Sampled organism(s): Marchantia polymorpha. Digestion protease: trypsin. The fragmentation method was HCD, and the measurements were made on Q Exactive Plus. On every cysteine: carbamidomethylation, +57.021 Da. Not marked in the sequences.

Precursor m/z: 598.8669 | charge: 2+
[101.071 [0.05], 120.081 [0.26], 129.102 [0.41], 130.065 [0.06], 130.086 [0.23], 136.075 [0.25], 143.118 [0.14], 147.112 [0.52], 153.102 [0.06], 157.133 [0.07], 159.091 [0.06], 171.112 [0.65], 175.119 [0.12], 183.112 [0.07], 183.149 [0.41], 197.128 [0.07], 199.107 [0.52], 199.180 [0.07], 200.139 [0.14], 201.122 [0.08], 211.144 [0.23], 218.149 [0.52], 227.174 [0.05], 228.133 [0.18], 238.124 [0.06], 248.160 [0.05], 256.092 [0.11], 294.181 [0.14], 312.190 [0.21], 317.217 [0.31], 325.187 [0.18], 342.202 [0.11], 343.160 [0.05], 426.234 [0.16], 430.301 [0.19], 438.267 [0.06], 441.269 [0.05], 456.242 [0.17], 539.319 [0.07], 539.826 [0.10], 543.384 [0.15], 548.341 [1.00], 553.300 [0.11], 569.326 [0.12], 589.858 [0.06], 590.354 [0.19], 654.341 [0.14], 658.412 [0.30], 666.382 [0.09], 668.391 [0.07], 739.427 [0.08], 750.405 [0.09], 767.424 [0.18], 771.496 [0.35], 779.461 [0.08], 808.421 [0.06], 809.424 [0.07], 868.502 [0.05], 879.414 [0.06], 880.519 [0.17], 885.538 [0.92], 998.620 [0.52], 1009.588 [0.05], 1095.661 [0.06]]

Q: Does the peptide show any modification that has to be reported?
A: No, none to report.

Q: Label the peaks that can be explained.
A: 147.112 [y1 +K], 218.149 [y2 +A], 317.217 [y3 +V], 430.301 [y4 +I], 543.384 [y5 +I], 658.412 [y6 +D], 771.496 [y7 +L], 885.538 [y8 +N], 998.620 [y9 +L], 548.341 [y10^2 +P], 199.107 [b2 +TP], 312.190 [b3 +L], 426.234 [b4 +N], 539.319 [b5 +L], 654.341 [b6 +D], 767.424 [b7 +I], 880.519 [b8 +I], 129.102 [y1-H2O], 130.086 [y1-NH3], 200.139 [y2-H2O], 201.122 [y2-NH3], 539.826 [y10-NH3^2], 294.181 [b3-H2O], 750.405 [b7-NH3], 171.112 [a2], 739.427 [a7], 589.858 [precursor-H2O^2], 590.354 [precursor-NH3^2], 183.149 [int(PL-CO)], 199.180 [int(II-CO)], 211.144 [int(PL)], 227.174 [int(II)], 228.133 [int(LN)], 325.187 [int(PLN)], 342.202 [int(LDI)], 343.160 [int(NLD)], 438.267 [int(PLNL)], 441.269 [int(DIIV)], 456.242 [int(LNLD)], 553.300 [int(PLNLD)], 666.382 [int(PLNLDI)]

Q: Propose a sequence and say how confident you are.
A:
1) TPLNLDIIVAK (99%)

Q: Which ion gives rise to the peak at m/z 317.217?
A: The ion y3 accounts for m/z 317.217: the last 3 residues (VAK), charge 1+.

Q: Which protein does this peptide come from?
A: Uncharacterized protein (AXG93_2015s1130, A0A176W5A5), residues 226 to 236.

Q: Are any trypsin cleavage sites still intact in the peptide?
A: Zero missed sites.